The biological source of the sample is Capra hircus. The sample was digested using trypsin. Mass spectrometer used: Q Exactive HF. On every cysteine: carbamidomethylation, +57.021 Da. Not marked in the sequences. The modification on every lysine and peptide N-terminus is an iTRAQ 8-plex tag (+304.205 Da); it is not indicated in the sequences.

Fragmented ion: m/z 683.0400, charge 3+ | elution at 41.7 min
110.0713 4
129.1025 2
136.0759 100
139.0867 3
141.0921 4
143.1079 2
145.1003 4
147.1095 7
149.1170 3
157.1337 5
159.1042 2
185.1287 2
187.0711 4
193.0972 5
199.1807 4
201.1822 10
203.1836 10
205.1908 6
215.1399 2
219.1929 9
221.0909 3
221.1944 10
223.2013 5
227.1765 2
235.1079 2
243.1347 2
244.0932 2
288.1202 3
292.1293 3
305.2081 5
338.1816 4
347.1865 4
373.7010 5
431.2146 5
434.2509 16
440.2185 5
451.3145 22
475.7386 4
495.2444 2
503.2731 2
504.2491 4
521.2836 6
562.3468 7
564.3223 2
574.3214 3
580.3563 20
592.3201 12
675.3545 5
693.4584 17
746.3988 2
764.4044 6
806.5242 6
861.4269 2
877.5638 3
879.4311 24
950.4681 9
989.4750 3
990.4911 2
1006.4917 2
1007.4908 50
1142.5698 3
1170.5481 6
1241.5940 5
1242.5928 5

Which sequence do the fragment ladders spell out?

The 3+ precursor at m/z 683.0400 corresponds to a neutral mass of 2046.098 Da.

y series, C-terminal end first, starting from the mass of water plus a proton (19.018):
y1 451.3145: +432.2967 = K(+304.21)
y2 580.3563: +129.0418 = E
y4 806.5242: +226.1679 = tentatively L/I + L/I
y5 877.5638: +71.0396 = A
Step from the final y ion to the whole peptide (MH+): 1169.54 = a gap, left open

From a start of one proton (1.007), the b ions read from the N-terminal end:
b1 434.2509: +433.2436 = E with the terminal +304.21
b2 521.2836: +87.0327 = S
b3 592.3201: +71.0365 = A
b5 764.4044: +172.0843 = a gap that could be A + T
b6 879.4311: +115.0267 = D
b7 950.4681: +71.0370 = A
b8 1007.4908: +57.0227 = G
b9 1170.5481: +163.0573 = Y
b10 1241.5940: +71.0459 = A

These singly charged ions give only part of the sequence: ESA<gap 172.0843>DAGYA<gap 226.1679>EK.

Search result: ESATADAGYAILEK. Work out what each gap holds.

172.0843 = TA (calculated 172.085)
226.1679 = IL (calculated 226.168)
Whole peptide: calculated 2046.109 Da, measured 2046.098.

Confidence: firm
What each peak is: 451.3145 y1 +K, 580.3563 y2 +E, 806.5242 y4 +IL, 877.5638 y5 +A, 434.2509 b1 +E, 521.2836 b2 +S, 592.3201 b3 +A, 764.4044 b5 +TA, 879.4311 b6 +D, 950.4681 b7 +A, 1007.4908 b8 +G, 1170.5481 b9 +Y, 1241.5940 b10 +A, 562.3468 y2-H2O, 503.2731 b2-H2O, 675.3545 b4-H2O, 746.3988 b5-H2O, 861.4269 b6-H2O, 989.4750 b8-H2O, 564.3223 a3, 157.1337 int(AI-CO), 185.1287 int(AI), 187.0711 int(AD), 193.0972 int(GY-CO), 215.1399 int(LE-CO), 221.0909 int(GY), 235.1079 int(YA), 243.1347 int(LE), 244.0932 int(DAG), 292.1293 int(AGY), 136.0759 immonium Y, 305.2081 whole tag, 1242.5928 b10 13C